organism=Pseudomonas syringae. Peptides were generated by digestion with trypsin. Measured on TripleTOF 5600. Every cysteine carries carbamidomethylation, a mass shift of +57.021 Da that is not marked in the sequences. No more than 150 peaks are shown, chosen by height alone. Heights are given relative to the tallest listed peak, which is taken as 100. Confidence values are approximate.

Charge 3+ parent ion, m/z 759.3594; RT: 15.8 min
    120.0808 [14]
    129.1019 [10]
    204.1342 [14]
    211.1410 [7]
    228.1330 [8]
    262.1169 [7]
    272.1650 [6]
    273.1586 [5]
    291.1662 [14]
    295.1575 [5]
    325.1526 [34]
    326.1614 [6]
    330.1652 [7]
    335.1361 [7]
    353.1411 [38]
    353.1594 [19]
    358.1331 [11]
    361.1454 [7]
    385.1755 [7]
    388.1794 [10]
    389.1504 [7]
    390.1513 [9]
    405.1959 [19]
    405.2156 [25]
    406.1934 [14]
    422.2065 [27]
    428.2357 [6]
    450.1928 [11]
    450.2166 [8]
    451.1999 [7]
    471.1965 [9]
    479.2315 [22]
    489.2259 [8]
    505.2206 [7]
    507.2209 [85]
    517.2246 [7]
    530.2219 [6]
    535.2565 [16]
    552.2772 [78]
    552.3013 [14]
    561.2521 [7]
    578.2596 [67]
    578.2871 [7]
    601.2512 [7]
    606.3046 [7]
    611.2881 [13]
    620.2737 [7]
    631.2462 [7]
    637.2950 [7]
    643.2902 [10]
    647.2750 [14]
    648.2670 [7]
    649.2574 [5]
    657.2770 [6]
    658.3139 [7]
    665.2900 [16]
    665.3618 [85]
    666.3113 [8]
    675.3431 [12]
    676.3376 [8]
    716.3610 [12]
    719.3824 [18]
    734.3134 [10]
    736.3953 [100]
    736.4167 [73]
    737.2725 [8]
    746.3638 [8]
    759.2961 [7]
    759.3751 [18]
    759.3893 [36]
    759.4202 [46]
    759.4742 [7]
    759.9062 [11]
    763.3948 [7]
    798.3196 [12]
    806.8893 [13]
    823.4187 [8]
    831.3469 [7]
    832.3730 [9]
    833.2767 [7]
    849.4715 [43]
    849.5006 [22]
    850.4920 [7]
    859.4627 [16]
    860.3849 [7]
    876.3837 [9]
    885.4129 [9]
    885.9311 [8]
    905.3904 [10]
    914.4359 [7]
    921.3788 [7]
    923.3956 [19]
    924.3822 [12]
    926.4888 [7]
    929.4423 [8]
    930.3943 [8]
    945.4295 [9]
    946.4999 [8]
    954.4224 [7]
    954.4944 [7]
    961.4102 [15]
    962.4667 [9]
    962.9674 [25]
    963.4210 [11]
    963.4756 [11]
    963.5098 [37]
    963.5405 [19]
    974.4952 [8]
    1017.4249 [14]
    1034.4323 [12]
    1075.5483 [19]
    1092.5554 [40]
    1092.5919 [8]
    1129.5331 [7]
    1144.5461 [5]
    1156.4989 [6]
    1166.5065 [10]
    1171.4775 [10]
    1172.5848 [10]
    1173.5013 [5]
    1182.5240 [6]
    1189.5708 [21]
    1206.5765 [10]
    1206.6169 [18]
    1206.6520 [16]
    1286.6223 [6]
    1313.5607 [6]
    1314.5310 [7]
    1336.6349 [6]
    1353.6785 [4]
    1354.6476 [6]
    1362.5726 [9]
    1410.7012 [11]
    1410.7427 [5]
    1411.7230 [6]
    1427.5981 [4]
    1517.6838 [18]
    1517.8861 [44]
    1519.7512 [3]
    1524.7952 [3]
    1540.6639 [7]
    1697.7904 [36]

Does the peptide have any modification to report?
Yes. The peptide carries the following: cyclisation to pyroglutamate on the N-terminus.

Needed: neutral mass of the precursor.
2275.056 Da [(m/z − 1.00728) × 3].

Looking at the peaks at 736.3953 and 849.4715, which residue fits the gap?
For a gap of 113.0762, the match is leucine or isoleucine (L/I), with residue mass 113.0841.

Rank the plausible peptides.
- (pyro)-QSGPPGASSNGFNENLALFNSGK (99%)

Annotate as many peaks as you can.
| m/z | ion |
|---|---|
| 204.1342 | y2 +GK |
| 291.1662 | y3 +S |
| 405.2156 | y4 +N |
| 552.2772 | y5 +F |
| 665.3618 | y6 +L |
| 736.3953 | y7 +A |
| 849.4715 | y8 +L |
| 963.5405 | y9 +N |
| 1092.5554 | y10 +E |
| 1206.6169 | y11 +N |
| 1353.6785 | y12 +F |
| 1410.7012 | y13 +G |
| 885.4129 | y17^2 |
| 962.4667 | y19^2 +PG |
| 353.1411 | b4 |
| 450.1928 | b5 +P |
| 507.2209 | b6 +G |
| 578.2596 | b7 +A |
| 665.2900 | b8 +S |
| 923.3956 | b11 +SNG |
| 1313.5607 | b14 +FNE |
| 1427.5981 | b15 +N |
| 1540.6639 | b16 +L |
| 129.1019 | y1-18 |
| 273.1586 | y3-18 |
| 388.1794 | y4-17 |
| 535.2565 | y5-17 |
| 719.3824 | y7-17 |
| 946.4999 | y9-17 |
| 1075.5483 | y10-17 |
| 1189.5708 | y11-17 |
| 1336.6349 | y12-17 |
| 335.1361 | b4-18 |
| 647.2750 | b8-18 |
| 648.2670 | b8-17 |
| 734.3134 | b9-18 |
| 905.3904 | b11-18 |
| 1166.5065 | b13-18 |
| 325.1526 | a4 |
| 422.2065 | a5 |
| 637.2950 | a8 |
| 228.1330 | internal NL |
| 262.1169 | internal FN |
| 358.1331 | internal NEN |
| 120.0808 | Imm-F |
| 451.1999 | b5+i |